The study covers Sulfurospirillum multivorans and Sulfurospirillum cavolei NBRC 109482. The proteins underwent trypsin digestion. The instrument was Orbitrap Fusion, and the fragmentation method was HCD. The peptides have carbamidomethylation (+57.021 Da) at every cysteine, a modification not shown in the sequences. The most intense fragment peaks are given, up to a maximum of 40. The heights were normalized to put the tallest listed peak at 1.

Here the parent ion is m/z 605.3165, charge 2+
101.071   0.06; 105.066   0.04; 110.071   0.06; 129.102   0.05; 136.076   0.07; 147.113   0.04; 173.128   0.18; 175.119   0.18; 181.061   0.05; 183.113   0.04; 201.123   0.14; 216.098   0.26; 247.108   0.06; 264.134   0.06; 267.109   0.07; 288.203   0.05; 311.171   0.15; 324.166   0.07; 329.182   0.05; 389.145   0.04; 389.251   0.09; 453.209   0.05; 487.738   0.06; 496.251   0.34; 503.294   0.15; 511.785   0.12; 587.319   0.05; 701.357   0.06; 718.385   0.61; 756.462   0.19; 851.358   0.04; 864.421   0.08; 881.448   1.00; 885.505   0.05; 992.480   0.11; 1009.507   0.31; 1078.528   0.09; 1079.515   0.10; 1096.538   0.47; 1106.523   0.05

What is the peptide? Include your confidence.
ISQYNTNTIR
Chance of being right: 0.99

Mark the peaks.
y1 +R 175.119, y2 +I 288.203, y3 +T 389.251, y4 +N 503.294, y6 +NT 718.385, y7 +Y 881.448, y8 +Q 1009.507, y9 +S 1096.538, b2 +IS 201.123, b3 +Q 329.182, y5-NH3 587.319, y6-NH3 701.357, y7-NH3 864.421, y8-NH3 992.480, y8-H2O++ 496.251, y9-H2O 1078.528, y9-NH3 1079.515, b2-H2O 183.113, b3-H2O 311.171, a2 173.128, internal SQ 216.098, imm. Q 101.071, imm. Y 136.076

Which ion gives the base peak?
Identity of m/z 881.448: y7 - the last 7 residues (YNTNTIR), charge 1+.